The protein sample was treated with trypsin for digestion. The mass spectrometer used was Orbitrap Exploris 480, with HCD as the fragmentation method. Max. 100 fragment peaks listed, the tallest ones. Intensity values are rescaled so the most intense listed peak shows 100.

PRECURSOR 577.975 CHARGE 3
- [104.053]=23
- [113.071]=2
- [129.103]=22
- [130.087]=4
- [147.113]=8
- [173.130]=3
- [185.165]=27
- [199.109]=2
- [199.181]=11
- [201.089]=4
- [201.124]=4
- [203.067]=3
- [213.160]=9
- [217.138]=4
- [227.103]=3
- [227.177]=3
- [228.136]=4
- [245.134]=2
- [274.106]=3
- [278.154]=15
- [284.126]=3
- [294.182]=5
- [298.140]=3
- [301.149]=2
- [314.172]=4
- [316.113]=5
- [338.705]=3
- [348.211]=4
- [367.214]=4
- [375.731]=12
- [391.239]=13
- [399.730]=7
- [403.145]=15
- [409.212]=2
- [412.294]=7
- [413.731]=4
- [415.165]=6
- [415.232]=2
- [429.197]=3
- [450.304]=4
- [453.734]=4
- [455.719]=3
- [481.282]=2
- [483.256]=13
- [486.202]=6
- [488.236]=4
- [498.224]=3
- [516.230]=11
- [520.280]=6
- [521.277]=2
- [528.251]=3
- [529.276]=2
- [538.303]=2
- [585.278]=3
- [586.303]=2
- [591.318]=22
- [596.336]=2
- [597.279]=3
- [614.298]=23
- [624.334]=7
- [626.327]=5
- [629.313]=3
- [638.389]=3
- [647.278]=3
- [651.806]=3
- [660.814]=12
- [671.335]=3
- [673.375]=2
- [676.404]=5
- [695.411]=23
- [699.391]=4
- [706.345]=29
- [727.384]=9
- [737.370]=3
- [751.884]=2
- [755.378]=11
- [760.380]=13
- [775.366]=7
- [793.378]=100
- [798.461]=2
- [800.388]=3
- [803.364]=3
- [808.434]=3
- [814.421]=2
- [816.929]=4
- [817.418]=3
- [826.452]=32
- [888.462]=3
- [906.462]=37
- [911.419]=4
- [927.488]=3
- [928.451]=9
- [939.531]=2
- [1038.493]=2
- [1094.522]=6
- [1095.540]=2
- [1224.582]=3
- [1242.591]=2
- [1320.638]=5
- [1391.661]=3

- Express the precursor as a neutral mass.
  With 1.00728 as the proton mass, (m/z − 1.00728) × 3 = 1730.903 Da.

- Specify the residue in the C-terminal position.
  That is lysine (K).

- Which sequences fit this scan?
  VIKAPEGMLSDAEIMK
Confidence: 0.99

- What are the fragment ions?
  104.053 is imm M, 129.103 is y1-H2O+, 130.087 is y1-NH3+, 147.113 is y1+, 173.130 is internal LS-CO, 185.165 is a2+, 199.109 is internal PE-CO, 201.089 is internal AE, 201.124 is internal LS, 203.067 is internal SD, 213.160 is b2+, 217.138 is internal ML-CO, 227.103 is internal PE, 245.134 is internal ML, 274.106 is internal SDA, 278.154 is y2+, 284.126 is internal PEG, 298.140 is internal APE, 314.172 is internal AEI, 316.113 is internal DAE, 348.211 is b7++, 391.239 is y3+, 403.145 is internal SDAE, 412.294 is b4+, 413.731 is b8++, 415.165 is internal PEGM, 429.197 is internal DAEI, 453.734 is y8++, 520.280 is y4+, 528.251 is internal PEGML, 591.318 is y5+, 638.389 is b6+, 651.806 is y12-H2O++, 660.814 is y12++, 671.335 is b13++, 695.411 is b7+, 706.345 is y6+, 760.380 is y14++, 775.366 is y7-H2O+, 793.378 is y7+, 798.461 is a8+, 808.434 is b8-H2O+, 816.929 is y15++, 826.452 is b8+, 906.462 is y8+, 939.531 is b9+, 1094.522 is y10+, 1391.661 is y13+

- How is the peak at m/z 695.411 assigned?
  The peak at m/z 695.411 is b7+: the first 7 residues (VIKAPEG), charge 1+.